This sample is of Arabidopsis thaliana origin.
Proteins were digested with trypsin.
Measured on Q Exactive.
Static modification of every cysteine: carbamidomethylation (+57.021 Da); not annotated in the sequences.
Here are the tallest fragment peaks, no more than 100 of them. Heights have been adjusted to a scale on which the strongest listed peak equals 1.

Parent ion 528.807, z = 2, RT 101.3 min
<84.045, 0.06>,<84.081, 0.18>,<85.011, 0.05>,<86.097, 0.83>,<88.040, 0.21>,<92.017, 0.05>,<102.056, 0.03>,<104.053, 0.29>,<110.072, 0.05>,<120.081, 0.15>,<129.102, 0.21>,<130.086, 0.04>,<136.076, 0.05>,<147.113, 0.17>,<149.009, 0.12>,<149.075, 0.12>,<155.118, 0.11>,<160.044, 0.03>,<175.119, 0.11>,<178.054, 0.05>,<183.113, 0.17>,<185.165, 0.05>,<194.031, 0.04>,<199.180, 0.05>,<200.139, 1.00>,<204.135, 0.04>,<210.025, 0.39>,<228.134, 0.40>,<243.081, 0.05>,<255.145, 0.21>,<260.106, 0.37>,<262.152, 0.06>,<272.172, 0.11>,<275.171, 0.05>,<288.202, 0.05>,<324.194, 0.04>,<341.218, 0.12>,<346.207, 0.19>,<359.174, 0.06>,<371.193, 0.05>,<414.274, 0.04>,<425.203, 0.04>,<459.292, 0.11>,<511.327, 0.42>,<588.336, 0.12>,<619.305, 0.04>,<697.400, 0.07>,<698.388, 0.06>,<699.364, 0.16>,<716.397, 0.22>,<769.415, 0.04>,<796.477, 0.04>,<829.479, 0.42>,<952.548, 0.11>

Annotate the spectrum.
a2	200.139
immonium L/I	86.097
y7	829.479
b2	228.134
y6	716.397
y1-H2O	129.102
y3	346.207
immonium K-NH3	84.081
y1	147.113
y6-NH3	699.364
b3	341.218
y5	588.336
y4	459.292
immonium E-H2O	84.045
y6-H2O	698.388
internal-LQE	371.193
y2	275.171
y1-NH3	130.086
b3-NH3	324.194
immonium E	102.056

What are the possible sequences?
NLLQEIAQK (confidence 99%)

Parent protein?
Double-stranded RNA-binding protein 4 (DBR4, Q8H1D4), residues 85 to 93; number of other genes with the same peptide: 3.

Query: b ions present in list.
b2 and b3.

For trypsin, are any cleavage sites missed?
Count: 0.

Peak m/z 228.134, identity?
That's b2 at m/z 228.134, in other words the first 2 residues (NL), charge 1+.